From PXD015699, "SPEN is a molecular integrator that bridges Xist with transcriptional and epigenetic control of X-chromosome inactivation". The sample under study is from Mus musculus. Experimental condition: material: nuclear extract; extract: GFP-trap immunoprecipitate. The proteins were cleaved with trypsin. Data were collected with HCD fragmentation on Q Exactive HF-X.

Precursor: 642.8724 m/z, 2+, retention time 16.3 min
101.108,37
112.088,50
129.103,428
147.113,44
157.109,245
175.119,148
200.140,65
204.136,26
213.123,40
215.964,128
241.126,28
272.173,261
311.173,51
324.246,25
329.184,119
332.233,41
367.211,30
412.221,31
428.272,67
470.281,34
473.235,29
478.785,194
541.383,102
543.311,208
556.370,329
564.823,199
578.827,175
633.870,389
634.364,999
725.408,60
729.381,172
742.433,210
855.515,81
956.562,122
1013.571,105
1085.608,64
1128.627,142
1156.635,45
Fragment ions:
- 634.364: precursor-NH3++
- 633.870: precursor-H2O++
- 556.370: y4
- 272.173: y2
- 157.109: y1-H2O
- 742.433: y6
- 543.311: b5
- 478.785: y8++
- 578.827: y10++
- 729.381: b7
- 175.119: y1
- 956.562: y8
- 329.184: b3
- 1013.571: b9
- 855.515: y7
- 428.272: y3
- 200.140: b2
- 1085.608: y9
- 725.408: y6-NH3
- 311.173: b3-H2O
- 112.088: imm. R-NH3
- 1156.635: y10
- 101.108: a1
- 412.221: b4-H2O
Sequences that fit: {"KAETIGEKRPR": "near certain, 99%"}
Elemental formula: C54H97N19O17
Calculated mass: 1283.7310 Da
Precursor mass error: -0.6 ppm
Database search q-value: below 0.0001
From protein: High mobility group protein HMGI-C (Hmga2, P52927)
Location: 67-77
Taxon: Mus musculus
Measured neutral mass: 1283.730 Da
Residues whose order the peaks leave open: G6-E7